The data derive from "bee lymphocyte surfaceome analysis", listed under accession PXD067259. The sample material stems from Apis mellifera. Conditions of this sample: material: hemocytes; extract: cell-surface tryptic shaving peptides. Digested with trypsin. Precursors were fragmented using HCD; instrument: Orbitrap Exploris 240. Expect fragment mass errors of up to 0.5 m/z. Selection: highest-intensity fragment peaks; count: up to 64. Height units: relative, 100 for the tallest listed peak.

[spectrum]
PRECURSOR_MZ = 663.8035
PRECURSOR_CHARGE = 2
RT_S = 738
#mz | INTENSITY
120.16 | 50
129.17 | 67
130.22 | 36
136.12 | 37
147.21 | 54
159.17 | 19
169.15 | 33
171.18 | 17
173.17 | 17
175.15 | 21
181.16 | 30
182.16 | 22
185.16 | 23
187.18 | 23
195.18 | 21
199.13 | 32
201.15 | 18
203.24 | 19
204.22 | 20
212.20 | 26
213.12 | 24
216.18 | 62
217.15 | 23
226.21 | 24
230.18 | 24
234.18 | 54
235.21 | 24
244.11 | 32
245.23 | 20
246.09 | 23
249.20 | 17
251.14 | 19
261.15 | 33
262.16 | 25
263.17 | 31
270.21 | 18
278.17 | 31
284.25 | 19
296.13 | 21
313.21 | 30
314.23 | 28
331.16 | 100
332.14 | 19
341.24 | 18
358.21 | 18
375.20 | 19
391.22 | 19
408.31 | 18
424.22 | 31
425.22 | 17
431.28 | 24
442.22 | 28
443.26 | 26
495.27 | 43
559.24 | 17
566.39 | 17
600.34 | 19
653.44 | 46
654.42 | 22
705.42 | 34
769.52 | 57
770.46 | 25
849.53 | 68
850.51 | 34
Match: SQDM[+15.9949]PVSASFNK, probability 99%
Calculated monoisotopic mass: 1325.5922 Da; Precursor error: +0.2 ppm; Explained intensity: 37%; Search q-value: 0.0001; From protein: Uncharacterized protein LOC410829 isoform X1 (LOC410829, A0A7M7MWZ2); Protein positions: 3993-4004; Observed mass: 1325.592 Da
Ions assigned: immonium F at 120.16, y(1)-H2O at 129.17, y(1) at 147.21, b(2)-NH3 at 199.13, b(2) at 216.18, y(2) at 261.15, b(3)-H2O at 313.21, b(3) at 331.16, y(3)-NH3 at 391.22, y(3) at 408.31, y(4) at 495.27, y(5) at 566.39, y(6) at 653.44, y(6) isotope at 654.42, y(8) at 849.53, y(8) isotope at 850.51